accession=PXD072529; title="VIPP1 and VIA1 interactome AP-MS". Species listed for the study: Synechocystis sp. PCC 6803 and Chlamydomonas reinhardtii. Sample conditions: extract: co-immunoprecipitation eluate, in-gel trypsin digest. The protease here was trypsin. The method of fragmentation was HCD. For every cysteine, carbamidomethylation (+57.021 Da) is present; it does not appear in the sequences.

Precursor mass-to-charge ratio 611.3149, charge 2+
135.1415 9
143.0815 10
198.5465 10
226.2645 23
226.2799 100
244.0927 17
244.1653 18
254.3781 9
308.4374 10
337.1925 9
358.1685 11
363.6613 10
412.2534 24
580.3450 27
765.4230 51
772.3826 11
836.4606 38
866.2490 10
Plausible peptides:
#1 AADGAAGGAPAPAPK: fairly confident
Modifications: none; Molecular formula: C52H84N16O18; Calculated mass: 1220.6149 Da; Error: +0.2 ppm; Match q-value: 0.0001; Source protein: Uncharacterized protein (CHLRE_09g416000v5, A0A2K3DFZ6); Residues: 5-19; Measured neutral mass: 1220.615 Da; Stretches of unproven order: D3-A5, G7-A9, P10-A11, P12-A13, P14-K15
What each peak is: 765.4230 -> y9, 836.4606 -> y10, 580.3450 -> y6, 412.2534 -> y4, 244.1653 -> y2, 244.0927 -> int ADG, 143.0815 -> b2